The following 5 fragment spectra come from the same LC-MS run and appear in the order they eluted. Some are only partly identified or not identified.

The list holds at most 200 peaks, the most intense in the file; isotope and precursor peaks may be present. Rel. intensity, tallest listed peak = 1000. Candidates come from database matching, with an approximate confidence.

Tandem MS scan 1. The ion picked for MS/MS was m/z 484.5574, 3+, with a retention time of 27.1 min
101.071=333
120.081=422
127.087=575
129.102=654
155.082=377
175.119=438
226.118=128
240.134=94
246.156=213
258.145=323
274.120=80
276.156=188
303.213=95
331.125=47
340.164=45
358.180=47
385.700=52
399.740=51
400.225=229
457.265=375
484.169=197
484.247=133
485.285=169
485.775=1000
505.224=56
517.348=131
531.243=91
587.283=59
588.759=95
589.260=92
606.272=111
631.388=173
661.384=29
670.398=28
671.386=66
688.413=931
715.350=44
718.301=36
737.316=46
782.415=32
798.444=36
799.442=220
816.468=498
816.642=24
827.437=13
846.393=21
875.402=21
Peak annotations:
129.102 y1-H2O
258.145 y2-H2O
274.120 a2
276.156 y2
358.180 b5²⁺
505.224 y4
531.243 b8²⁺
588.759 b9²⁺
589.260 b9²⁺ iso1
606.272 y5
715.350 b5
737.316 y6
846.393 b6
Interpretation: DWRKEMTNDEK
Posterior probability: 90%
Modifications: none
Chemical formula: C60H94N18O22S
Cleavages seen: 5 of 10
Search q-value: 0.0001
Precursor neutral mass: 1450.650 Da

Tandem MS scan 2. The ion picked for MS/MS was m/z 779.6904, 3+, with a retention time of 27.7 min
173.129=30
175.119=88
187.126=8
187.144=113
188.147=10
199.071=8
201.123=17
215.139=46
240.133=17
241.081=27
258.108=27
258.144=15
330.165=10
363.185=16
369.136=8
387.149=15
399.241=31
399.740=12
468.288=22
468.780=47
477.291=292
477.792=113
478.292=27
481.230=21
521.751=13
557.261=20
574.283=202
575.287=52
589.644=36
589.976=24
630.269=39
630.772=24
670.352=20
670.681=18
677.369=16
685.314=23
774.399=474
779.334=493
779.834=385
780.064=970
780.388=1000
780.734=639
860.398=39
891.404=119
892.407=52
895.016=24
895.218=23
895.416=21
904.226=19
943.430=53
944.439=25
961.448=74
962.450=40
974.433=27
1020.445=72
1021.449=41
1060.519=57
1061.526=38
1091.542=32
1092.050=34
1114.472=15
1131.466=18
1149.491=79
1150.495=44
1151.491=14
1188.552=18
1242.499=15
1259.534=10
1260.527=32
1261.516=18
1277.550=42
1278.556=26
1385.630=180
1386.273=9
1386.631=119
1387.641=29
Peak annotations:
173.129 internal TV-CO
187.144 a2
188.147 a2 iso1
201.123 internal TV
215.139 b2
258.108 internal QE
258.144 y2-H2O
363.185 y3
387.149 internal QEE
481.230 b9²⁺
521.751 b10-H2O²⁺
557.261 y5-NH3
574.283 y5
575.287 y5 iso1
630.269 y11-H2O²⁺
630.772 y11-H2O²⁺ iso1
685.314 y6-H2O
860.398 b8
891.404 y8
892.407 y8 iso1
943.430 b9-H2O
944.439 b9-H2O iso1
961.448 b9
962.450 b9 iso1
1020.445 y9
1021.449 y9 iso1
1060.519 b10
1061.526 b10 iso1
1149.491 y10
1150.495 y10 iso1
1151.491 y10 iso2
1259.534 y11-H2O
1260.527 y11-NH3
1277.550 y11
1278.556 y11 iso1
Interpretation: TIEKESGDTVQEETSEPNSEK
Posterior probability: 90%
Modifications: none
Chemical formula: C94H153N25O44
Cleavages seen: 9 of 20
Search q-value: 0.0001
Precursor neutral mass: 2336.049 Da

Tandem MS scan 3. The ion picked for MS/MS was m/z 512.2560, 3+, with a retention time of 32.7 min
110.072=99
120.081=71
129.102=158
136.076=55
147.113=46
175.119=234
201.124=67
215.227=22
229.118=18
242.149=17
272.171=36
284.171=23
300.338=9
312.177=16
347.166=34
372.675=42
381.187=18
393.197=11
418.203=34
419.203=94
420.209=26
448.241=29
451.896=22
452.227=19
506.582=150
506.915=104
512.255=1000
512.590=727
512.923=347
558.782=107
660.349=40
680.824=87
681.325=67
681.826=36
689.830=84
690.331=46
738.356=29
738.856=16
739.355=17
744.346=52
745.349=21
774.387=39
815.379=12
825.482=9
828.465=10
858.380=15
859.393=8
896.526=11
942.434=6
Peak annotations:
120.081 imm F
175.119 y1
201.124 internal DL-CO
229.118 internal DL
242.149 internal LQ
372.675 y6-NH3²⁺
381.187 y6²⁺
419.203 b3
420.209 b3 iso1
506.582 precursor-NH3³⁺
506.915 precursor-NH3³⁺ iso1
512.255 precursor³⁺
512.590 precursor³⁺ iso1
512.923 precursor³⁺ iso2
558.782 y9²⁺
660.349 b5
680.824 b11²⁺
681.325 b11²⁺ iso1
681.826 b11²⁺ iso2
689.830 y11²⁺
690.331 y11²⁺ iso1
744.346 y6-NH3
745.349 y6-NH3 iso1
774.387 b6
Interpretation: RFDLQNPSRMDR
Posterior probability: 90%
Modifications: none
Chemical formula: C63H103N23O20S
Cleavages seen: 5 of 11
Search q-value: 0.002
Precursor neutral mass: 1533.746 Da

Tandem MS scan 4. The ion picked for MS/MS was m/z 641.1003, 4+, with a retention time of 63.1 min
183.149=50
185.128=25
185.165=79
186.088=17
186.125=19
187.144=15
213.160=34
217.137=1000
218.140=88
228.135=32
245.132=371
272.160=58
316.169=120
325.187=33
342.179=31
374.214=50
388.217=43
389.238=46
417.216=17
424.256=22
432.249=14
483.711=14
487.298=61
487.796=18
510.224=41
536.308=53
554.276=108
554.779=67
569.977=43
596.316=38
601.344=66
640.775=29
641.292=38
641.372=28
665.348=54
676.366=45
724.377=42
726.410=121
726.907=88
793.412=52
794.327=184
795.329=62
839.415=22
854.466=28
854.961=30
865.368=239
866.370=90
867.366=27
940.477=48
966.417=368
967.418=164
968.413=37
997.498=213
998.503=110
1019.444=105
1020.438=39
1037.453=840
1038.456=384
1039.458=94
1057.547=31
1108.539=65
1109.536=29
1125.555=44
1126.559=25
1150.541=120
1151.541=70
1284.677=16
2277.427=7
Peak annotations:
272.160 b3
325.187 b4-H2O
374.214 y4
487.298 y5
601.344 y6
724.377 b15-NH3²⁺
726.410 y15²⁺
726.907 y15²⁺ iso1
793.412 b9-H2O
854.466 precursor³⁺
Interpretation: TAVAPSAVNLADPRTPAASAVNLAGAR
Posterior probability: 60%
Could also be: something else (40%)
Precursor neutral mass: 2560.372 Da
Probable second peptide in the scan: GVQGFQEFLEK, charge 2, m/z 641.33; its peaks: b4 342.179, y3 389.238, y4 536.308, y5 665.348, y7 940.477, y8 997.498, y9 1125.555

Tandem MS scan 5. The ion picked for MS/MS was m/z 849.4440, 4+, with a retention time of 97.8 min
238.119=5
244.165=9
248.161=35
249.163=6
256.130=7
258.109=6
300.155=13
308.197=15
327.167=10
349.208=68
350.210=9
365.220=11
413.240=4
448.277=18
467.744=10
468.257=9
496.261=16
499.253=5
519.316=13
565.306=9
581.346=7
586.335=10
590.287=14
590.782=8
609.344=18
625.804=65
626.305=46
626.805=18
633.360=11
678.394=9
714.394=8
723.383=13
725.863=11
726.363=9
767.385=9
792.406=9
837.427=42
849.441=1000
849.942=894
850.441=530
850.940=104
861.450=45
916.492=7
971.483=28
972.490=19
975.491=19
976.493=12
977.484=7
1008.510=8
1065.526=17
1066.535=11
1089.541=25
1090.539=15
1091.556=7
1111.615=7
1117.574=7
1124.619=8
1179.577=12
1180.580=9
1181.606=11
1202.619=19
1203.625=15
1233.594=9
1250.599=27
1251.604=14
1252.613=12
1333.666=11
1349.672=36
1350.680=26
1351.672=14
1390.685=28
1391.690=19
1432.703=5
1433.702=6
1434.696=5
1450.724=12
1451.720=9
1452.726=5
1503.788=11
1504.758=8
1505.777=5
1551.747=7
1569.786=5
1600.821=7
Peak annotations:
244.165 y2
300.155 b3
413.240 b4
565.306 y5
849.441 precursor⁴⁺
971.483 y9
972.490 y9 iso1
1124.619 b10
1181.606 y11
1450.724 b26-NH3²⁺
Interpretation: VEALLQEDLLLTKPEMFENPLYGSVSSFPK
Posterior probability: 60%
Could also be: something else (40%)
Precursor neutral mass: 3393.747 Da

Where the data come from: organism=Mus musculus. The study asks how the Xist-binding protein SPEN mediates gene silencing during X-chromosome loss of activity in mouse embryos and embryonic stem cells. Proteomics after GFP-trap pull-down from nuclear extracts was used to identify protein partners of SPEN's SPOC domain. Experimental condition: material: nuclear extract; extract: GFP-trap immunoprecipitate. Proteins were proteolysed with trypsin. Acquired on Q Exactive HF-X with HCD.